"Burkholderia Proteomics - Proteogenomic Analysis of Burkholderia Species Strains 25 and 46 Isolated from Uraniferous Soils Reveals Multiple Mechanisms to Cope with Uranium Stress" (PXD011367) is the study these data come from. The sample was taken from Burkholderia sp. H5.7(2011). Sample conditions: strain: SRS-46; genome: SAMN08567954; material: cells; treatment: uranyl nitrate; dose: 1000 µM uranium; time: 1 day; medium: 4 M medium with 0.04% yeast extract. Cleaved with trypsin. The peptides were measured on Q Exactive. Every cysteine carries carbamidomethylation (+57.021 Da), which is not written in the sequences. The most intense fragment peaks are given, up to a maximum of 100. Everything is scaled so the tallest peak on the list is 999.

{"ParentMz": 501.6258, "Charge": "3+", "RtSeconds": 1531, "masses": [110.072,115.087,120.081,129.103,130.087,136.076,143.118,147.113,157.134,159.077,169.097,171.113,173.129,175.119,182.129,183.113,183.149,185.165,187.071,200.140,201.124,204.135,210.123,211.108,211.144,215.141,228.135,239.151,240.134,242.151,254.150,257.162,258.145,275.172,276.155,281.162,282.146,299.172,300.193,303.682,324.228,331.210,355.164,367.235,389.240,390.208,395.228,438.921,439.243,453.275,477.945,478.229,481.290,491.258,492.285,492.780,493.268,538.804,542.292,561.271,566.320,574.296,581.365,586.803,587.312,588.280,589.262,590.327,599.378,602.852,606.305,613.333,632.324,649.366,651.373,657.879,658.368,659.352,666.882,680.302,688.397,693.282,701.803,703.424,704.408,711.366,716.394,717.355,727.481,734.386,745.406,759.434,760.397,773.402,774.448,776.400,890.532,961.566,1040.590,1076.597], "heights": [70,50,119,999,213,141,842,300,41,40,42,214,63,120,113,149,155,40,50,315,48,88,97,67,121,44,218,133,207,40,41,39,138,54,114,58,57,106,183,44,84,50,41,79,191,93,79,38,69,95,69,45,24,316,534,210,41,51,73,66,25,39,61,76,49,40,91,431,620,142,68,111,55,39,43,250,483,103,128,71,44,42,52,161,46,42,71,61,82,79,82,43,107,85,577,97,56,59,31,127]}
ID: AVQKDAYKPILEK
Confidence in the match: 0.99
Modifications: none | Formula: C69H115N17O20 | Calculated monoisotopic mass: 1501.8504 Da | Share of listed intensity explained: 47% | Backbone bonds with an ion: 11 of 12 | Residues whose order the peaks leave open: P9-I10
Peak labels:
- y1, 147.113
- y2, 276.155
- y3, 389.240
- y5, 599.378
- y5²⁺, 300.193
- y7, 890.532
- y8, 961.566
- y8²⁺, 481.290
- y9, 1076.597
- y9²⁺, 538.804
- y10²⁺, 602.852
- y11²⁺, 666.882
- y12³⁺, 477.945
- b2, 171.113
- b3, 299.172
- b5, 542.292
- b6, 613.333
- b7, 776.400
- y1-H2O, 129.103
- y1-NH3, 130.087
- y2-H2O, 258.145
- y5-H2O, 581.365
- y11-H2O²⁺, 657.879
- y11-NH3²⁺, 658.368
- b3-H2O, 281.162
- b3-NH3, 282.146
- a2, 143.118
- int. PIL, 324.228
- int. PILE, 453.275
- int. KDAY, 478.229
- imm(Y), 136.076